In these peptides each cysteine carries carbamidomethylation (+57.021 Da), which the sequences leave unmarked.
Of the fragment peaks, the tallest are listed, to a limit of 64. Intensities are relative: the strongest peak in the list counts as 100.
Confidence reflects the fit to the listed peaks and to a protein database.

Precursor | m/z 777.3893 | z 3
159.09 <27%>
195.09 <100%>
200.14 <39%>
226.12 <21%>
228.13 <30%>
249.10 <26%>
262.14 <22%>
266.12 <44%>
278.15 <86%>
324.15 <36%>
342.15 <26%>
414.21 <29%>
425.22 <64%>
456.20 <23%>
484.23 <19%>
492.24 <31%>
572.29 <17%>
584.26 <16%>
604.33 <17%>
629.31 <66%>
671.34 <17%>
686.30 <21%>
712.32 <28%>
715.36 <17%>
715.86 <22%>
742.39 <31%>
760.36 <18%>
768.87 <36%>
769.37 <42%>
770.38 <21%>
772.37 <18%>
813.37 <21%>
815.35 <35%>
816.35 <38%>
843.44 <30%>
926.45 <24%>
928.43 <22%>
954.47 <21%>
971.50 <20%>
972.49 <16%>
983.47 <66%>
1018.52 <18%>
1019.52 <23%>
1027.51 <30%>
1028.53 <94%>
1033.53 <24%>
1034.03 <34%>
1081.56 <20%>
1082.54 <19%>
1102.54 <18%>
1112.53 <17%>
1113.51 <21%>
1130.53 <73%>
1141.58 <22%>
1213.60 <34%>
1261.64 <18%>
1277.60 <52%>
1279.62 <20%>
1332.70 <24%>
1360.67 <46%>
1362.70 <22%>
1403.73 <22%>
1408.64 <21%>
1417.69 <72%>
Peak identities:
262.14	y2 +DK
604.33	y5 +DKV
1018.52	y8 +DWL
266.12	b2 +HQ
484.23	b4 +AF
686.30	b6 +MA
815.35	b7 +E
928.43	b8 +L
249.10	b2-17
584.26	b11-17(2+)
159.09	imm W
1019.52	y8 isotope
Candidate peptides:
  HQAFMAELAANKDWLDKVDK - 90%
PTMs: none; Chemical formula: C104H160N28O31S; Error: -2.8 ppm; Explained intensity: 14%; Cleavages seen: 8 of 19; Protein match: Spectrin beta chain, non-erythrocytic 2 (SPTBN2, O15020); Protein positions: 1319-1338; Precursor neutral mass: 2329.146 Da; Order not shown by the fragments: H1-Q2, A3-F4, M5-A6, A9-K12, D13-L15, D16-V18, D19-K20
Probable co-eluting peptide: HGFNQQTLGFFMK, charge 2, m/z 777.88; its peaks: b2 195.09, y2 278.15, b3 342.15, y3 425.22, b4 456.20, y4 572.29, y5 629.31, b6 712.32, y6 742.39, b7 813.37, y7 843.44, b8 926.45, y8 971.50, b9 983.47, b10 1130.53, y10 1213.60, b11 1277.60, y11 1360.67, b12 1408.64, y12 1417.69

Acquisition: Material from Homo sapiens was analysed. Sample details: material: retinal pigment epithelium, organelle-enriched fraction; clinical group: early AMD (Minnesota Grading System stage 2). The protein sample was treated with trypsin for digestion. Spectra from Orbitrap Fusion Lumos.